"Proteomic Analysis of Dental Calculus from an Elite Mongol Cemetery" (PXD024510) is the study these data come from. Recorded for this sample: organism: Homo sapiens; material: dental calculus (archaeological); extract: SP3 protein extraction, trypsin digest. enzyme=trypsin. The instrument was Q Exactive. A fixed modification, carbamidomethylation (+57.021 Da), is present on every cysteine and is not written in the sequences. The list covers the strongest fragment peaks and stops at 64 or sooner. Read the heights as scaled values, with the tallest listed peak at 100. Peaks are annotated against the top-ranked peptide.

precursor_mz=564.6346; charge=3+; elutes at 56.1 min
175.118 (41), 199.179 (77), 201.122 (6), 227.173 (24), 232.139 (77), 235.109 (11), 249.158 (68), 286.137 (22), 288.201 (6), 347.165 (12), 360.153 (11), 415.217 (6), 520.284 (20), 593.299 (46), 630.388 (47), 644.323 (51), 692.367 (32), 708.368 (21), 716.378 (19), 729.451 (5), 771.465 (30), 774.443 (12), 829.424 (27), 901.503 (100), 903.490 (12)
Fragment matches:
232.139 y2
249.158 a2
644.323 y11++
593.299 y5
175.118 y1
692.367 y6
829.424 y7
708.368 y12++
347.165 y3
360.153 internal PDF
415.217 y7++
Possible identities:
- YIKPDFVHVFVDGR [99%]
Chemical formula: C81H118N20O20; Calculated monoisotopic mass: 1690.8831 Da; Share of listed intensity explained: 50%; Bonds covered: 8 of 13; Neutral mass: 1690.882 Da; Residues the ladder does not order: Y1-I2, P4-V7, F10-V11